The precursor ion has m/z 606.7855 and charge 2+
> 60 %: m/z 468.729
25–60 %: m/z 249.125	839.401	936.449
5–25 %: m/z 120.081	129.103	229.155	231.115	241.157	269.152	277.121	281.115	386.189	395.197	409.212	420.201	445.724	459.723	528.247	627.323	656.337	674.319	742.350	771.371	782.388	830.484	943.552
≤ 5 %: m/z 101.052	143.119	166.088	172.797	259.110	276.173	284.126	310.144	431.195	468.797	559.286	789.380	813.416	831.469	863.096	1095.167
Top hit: EFPPDAFKDF
ID confidence: secure
Modifications: none
Theoretical neutral mass: 1211.5499 Da
Precursor mass error: +5.4 ppm
Share of listed intensity explained: 66%
Bond coverage: 7 of 9
From protein: TRAP-type C4-dicarboxylate transport system, substrate-binding protein (SAMN02745219_00230, A0A1M6APT6)
Protein positions: 143-152
Peptide ends: one end was not made by the enzyme
Residues whose order the peaks leave open: E1-F2, A6-F7
Peak assignments: y8++ (468.73), a2+ (249.13), y8+ (936.45), y7+ (839.40), y7++ (420.20), F immonium (120.08), y3+ (409.21), y2+ (281.12), internal PPDAF (528.25), b2+ (277.12), y8-H2O++ (459.72), internal PDAFKD (674.32), y5+ (627.32), y6+ (742.35), internal PPD (310.14), internal PDAF (431.20), internal PDA (284.13), b2-H2O+ (259.11), internal FK (276.17), y1+ (166.09)

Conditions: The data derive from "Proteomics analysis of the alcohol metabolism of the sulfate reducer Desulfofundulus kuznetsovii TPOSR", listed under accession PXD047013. The specimen is from Desulfofundulus sp. TPOSR. The study asks which enzymes a newly isolated thermophilic sulfate reducer uses to oxidise methanol, since its methyl transferase operon is incomplete. Cells were grown with sulfate and methanol, ethanol or lactate as electron donor, in medium with or without cobalt and vitamin B12, and whole-cell proteomes were compared by label-free quantification. The sample: strain: TPOSR (DSM 110707); genome: GCF_011393055.1; material: cells; time: mid-exponential phase. Proteins were subjected to digestion with trypsin. Measured on Orbitrap Exploris 480 (HCD).